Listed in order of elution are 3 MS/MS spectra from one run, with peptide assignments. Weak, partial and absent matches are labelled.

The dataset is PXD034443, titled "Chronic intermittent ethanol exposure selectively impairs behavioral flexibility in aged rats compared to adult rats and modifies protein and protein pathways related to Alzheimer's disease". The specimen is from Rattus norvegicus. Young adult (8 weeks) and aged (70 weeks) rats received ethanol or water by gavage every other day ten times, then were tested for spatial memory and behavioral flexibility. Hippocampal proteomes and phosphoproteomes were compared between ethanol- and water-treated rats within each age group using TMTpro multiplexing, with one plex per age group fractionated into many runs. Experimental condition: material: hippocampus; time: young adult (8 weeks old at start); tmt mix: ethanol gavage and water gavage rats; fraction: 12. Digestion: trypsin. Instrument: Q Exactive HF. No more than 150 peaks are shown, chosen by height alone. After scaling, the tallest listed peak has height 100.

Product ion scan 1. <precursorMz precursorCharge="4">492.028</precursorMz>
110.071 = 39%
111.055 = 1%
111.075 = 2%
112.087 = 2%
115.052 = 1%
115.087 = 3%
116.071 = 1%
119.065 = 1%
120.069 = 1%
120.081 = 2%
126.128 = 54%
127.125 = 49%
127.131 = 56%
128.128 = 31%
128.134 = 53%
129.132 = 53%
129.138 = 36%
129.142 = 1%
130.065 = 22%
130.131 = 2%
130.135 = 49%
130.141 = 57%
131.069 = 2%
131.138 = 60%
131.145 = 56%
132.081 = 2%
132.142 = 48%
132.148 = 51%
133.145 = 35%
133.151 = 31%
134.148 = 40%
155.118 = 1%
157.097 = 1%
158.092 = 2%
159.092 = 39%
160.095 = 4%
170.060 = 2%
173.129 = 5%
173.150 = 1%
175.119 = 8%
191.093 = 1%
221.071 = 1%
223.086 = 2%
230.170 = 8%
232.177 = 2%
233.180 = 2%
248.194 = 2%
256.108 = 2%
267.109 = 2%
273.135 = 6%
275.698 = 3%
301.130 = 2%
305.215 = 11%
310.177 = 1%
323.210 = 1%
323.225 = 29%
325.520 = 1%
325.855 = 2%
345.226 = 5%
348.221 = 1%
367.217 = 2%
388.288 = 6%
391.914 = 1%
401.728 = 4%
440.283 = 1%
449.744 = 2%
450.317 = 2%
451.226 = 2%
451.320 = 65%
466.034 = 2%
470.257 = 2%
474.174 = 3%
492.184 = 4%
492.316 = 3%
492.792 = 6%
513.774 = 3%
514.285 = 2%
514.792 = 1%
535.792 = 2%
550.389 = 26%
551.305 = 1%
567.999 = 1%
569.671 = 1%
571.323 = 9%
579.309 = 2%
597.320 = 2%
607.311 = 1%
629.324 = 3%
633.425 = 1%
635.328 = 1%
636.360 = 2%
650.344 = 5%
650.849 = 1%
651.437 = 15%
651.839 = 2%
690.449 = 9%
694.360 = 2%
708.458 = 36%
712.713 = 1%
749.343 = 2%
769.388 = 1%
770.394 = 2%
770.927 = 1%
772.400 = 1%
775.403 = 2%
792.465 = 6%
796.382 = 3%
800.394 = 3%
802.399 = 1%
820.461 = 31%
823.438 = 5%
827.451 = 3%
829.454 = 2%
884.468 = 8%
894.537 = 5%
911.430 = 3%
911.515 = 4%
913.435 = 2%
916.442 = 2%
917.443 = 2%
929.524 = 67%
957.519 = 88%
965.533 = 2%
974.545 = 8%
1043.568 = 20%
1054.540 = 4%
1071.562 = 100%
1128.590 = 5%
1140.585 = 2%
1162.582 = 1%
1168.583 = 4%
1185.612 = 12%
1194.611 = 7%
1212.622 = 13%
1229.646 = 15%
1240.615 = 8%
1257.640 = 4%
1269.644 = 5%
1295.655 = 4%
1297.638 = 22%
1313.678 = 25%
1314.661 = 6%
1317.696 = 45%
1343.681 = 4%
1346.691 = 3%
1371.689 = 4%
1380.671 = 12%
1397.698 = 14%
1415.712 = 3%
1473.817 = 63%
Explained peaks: 451.320 [y1], 550.389 [y2], 275.698 [y2(2+)], 651.437 [y3], 708.458 [y4], 894.537 [y5], 367.217 [b5(2+)], 820.461 [b6], 957.519 [b7], 1071.562 [b8], 1257.640 [b9], 629.324 [b9(2+)], 1314.661 [b10], 1415.712 [b11], 633.425 [y3-H2O], 690.449 [y4-H2O], 401.728 [b6-H2O(2+)], 470.257 [b7-H2O(2+)], 1054.540 [b8-NH3], 1240.615 [b9-NH3], 1297.638 [b10-NH3], 1397.698 [b11-H2O], 792.465 [a6], 929.524 [a7], 1043.568 [a8], 1229.646 [a9], 115.052 [int. GG], 273.135 [int. NW-CO], 301.130 [int. NW], 110.071 [imm(H)], 159.092 [imm(W)], 305.215 [tag ion], 126.128 [tag reporter], 127.125 [tag reporter], 127.131 [tag reporter], 128.128 [tag reporter], 128.134 [tag reporter], 129.132 [tag reporter], 129.138 [tag reporter], 129.142 [tag reporter], 130.131 [tag reporter], 130.135 [tag reporter], 130.141 [tag reporter], 131.138 [tag reporter], 131.145 [tag reporter], 132.142 [tag reporter], 132.148 [tag reporter], 133.145 [tag reporter], 133.151 [tag reporter], 134.148 [tag reporter], 111.075 [imm(H) 13C], 160.095 [imm(W) 13C]
ID: [TMTpro]-R[Methyl]GGSGSHNWGTVK[TMTpro]
ID confidence: fairly confident, 85%
Alternative assignments: none in contention

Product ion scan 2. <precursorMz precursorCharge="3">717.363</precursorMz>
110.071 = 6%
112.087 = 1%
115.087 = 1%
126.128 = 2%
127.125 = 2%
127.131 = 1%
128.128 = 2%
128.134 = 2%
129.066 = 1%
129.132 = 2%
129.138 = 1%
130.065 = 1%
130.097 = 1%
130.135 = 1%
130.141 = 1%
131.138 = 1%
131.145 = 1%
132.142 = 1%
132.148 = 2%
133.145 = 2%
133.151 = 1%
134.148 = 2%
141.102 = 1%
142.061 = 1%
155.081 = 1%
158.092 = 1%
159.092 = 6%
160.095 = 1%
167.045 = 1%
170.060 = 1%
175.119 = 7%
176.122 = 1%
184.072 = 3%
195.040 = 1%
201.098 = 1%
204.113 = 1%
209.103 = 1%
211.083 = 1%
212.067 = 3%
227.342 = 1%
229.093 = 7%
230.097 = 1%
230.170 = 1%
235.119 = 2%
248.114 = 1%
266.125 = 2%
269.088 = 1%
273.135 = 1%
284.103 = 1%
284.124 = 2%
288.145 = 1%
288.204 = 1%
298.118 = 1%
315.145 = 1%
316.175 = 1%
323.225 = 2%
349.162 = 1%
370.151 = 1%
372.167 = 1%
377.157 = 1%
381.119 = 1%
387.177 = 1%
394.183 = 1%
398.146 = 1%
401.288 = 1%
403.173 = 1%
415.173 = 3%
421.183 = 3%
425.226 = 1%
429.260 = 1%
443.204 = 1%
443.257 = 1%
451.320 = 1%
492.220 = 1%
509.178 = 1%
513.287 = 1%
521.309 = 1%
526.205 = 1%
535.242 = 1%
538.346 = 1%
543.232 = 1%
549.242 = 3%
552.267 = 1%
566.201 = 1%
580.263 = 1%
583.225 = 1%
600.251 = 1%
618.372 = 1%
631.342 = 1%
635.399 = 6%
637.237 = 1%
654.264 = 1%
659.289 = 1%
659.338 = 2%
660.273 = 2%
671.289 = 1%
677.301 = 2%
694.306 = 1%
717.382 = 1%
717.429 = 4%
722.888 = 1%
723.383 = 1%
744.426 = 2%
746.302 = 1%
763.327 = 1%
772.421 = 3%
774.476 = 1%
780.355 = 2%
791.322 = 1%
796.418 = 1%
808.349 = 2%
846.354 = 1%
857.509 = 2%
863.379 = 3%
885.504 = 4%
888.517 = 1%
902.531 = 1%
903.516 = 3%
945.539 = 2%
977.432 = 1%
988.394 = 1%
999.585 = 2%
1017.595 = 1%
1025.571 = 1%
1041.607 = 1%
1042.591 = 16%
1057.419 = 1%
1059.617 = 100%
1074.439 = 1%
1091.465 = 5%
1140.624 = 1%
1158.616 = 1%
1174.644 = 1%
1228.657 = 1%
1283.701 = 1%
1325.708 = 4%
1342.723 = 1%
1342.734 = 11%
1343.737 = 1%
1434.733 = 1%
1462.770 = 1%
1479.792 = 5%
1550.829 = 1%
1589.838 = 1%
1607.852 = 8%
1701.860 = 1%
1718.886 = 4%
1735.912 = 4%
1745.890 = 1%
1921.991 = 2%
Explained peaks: 175.119 [y1], 288.204 [y2], 401.288 [y3], 538.346 [y4], 635.399 [y5], 1059.617 [y9], 1174.644 [y10], 1342.734 [y12], 1479.792 [y13], 1550.829 [y14], 1607.852 [y15], 1735.912 [y16], 1921.991 [y17], 229.093 [b2], 415.173 [b3], 543.232 [b4], 600.251 [b5], 671.289 [b6], 808.349 [b7], 1091.465 [b10], 158.092 [y1-NH3], 618.372 [y5-NH3], 774.476 [y6-NH3], 888.517 [y7-NH3], 945.539 [y8-NH3], 1042.591 [y9-NH3], 1228.657 [y11-NH3], 1325.708 [y12-NH3], 1462.770 [y13-NH3], 1589.838 [y15-H2O], 1718.886 [y16-NH3], 211.083 [b2-H2O], 212.067 [b2-NH3], 398.146 [b3-NH3], 526.205 [b4-NH3], 583.225 [b5-NH3], 654.264 [b6-NH3], 791.322 [b7-NH3], 1074.439 [b10-NH3], 201.098 [a2], 387.177 [a3], 780.355 [a7], 129.066 [int. GA], 155.081 [int. PG], 209.103 [int. AH], 235.119 [int. HP], 266.125 [int. GAH], 284.124 [int. PAD], 315.145 [int. WQ], 372.167 [int. WQG], 394.183 [int. QGAH], 421.183 [int. HPAD], 425.226 [int. PGNR], 443.204 [int. WQGA], 659.338 [int. PGNRPH], 110.071 [imm(H)], 112.087 [imm(R-NH3)], 159.092 [imm(W)], 126.128 [tag reporter], 127.125 [tag reporter], 127.131 [tag reporter], 128.128 [tag reporter], 128.134 [tag reporter], 129.132 [tag reporter], 129.138 [tag reporter], 130.135 [tag reporter], 130.141 [tag reporter], 131.138 [tag reporter], 131.145 [tag reporter], 132.142 [tag reporter], 132.148 [tag reporter], 133.145 [tag reporter], 133.151 [tag reporter], 134.148 [tag reporter], 160.095 [imm(W) 13C], 176.122 [y1 13C], 230.097 [b2 13C], 1343.737 [y12 13C]
ID: NNWQGAHPADPGNRPHLIR
ID confidence: confident, 99%
Alternative assignments: none in contention

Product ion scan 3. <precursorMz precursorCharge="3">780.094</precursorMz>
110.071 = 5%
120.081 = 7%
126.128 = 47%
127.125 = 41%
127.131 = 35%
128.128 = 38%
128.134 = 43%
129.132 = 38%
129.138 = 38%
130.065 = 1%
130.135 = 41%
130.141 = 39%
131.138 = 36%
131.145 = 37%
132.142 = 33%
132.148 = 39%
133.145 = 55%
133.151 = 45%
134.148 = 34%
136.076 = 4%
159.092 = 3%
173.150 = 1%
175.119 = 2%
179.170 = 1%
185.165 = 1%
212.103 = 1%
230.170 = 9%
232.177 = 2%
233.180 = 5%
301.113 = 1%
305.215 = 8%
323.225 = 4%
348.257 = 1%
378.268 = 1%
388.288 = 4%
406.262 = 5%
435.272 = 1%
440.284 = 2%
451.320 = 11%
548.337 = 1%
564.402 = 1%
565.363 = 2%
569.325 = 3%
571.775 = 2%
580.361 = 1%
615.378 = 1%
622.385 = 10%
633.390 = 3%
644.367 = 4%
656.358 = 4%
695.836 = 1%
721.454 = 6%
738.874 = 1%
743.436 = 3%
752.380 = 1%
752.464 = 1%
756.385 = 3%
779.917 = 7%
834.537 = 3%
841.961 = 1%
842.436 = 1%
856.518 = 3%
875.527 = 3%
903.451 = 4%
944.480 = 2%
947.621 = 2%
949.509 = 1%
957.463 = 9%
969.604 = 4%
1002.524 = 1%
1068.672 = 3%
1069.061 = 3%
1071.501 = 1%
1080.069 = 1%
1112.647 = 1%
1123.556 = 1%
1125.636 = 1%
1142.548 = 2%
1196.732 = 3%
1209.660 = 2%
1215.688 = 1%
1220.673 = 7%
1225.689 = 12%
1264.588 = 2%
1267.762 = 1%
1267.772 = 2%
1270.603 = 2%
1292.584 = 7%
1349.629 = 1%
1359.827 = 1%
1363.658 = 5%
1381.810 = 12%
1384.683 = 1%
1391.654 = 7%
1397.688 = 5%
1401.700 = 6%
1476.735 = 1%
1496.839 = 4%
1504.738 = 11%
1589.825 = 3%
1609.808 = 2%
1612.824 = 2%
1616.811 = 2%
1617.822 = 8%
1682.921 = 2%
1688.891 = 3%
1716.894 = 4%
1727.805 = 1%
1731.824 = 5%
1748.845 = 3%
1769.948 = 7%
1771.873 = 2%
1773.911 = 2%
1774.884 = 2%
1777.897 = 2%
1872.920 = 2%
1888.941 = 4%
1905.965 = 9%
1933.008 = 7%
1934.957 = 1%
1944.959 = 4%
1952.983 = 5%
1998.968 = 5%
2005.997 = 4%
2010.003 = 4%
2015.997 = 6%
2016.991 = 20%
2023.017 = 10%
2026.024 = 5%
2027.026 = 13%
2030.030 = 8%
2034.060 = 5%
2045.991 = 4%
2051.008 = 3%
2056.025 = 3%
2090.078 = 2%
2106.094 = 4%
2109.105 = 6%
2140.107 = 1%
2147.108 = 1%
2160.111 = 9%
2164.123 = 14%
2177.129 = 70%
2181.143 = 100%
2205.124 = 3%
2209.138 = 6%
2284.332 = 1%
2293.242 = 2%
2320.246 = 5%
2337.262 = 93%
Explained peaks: no ion series assigned
ID: no reliable match